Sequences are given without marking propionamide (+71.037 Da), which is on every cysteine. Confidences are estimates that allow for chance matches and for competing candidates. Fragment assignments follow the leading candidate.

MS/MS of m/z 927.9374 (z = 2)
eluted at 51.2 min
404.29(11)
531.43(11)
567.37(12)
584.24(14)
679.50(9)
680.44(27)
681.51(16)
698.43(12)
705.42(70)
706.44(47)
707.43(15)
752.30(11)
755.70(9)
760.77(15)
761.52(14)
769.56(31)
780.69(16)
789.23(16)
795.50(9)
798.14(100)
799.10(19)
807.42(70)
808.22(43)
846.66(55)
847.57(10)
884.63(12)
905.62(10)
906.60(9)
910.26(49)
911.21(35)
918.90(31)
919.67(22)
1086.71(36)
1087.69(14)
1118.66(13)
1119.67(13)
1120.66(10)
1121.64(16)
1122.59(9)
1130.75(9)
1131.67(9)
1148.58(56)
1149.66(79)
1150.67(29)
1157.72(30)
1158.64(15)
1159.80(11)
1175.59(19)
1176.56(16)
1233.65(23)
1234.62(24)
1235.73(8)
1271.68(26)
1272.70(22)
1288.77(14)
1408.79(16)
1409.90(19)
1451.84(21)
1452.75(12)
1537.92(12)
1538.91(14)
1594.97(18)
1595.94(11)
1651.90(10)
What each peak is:
404.29	y_4
567.37	y_5 +Y
795.50	y_7 +DL
1086.71	y_10 +GSF
1157.72	y_11 +A
1408.79	y_13 +HN
1537.92	y_14 +E
1594.97	y_15 +G
798.14	y_15^2
846.66	y_16^2 +P
584.24	b_5
698.43	b_6 +N
1175.59	b_11
1288.77	b_12 +L
1451.84	b_13 +Y
1538.91	b_14 +S
1651.90	b_15 +L
752.30	b_7-17
680.44	y_6 or b_6-18
769.56	b_7 or y_14^2
1271.68	y_12 or b_12-17
918.90	prec-18^2
1087.69	y_10 13C
1158.64	y_11 13C
1176.56	b_11 13C
1452.75	b_13 13C
1595.94	y_15 13C
Putative peptide: YPGEHNAGSFDLYSLGK
Conf.: 0.99
Mods: none; Theoretical neutral mass: 1853.8584 Da; Mass error: +1.0 ppm; Explained intensity: 41%; Bond coverage: 13 of 16; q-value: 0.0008

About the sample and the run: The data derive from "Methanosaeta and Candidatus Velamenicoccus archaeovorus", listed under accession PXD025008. Experimental condition: run type: fraction series; organism: Methanosaeta and Candidatus Velamenicoccus archaeovorus (enrichment culture); material: cells; medium: methanogenic medium with limonene as carbon source; extract: 10 000 S pellet (10kS cells); fraction: gel slice 10. Digest: trypsin. Instrument used: LTQ Orbitrap Velos. Fragmentation used: CID. Expect fragment mass errors of up to 0.5 m/z.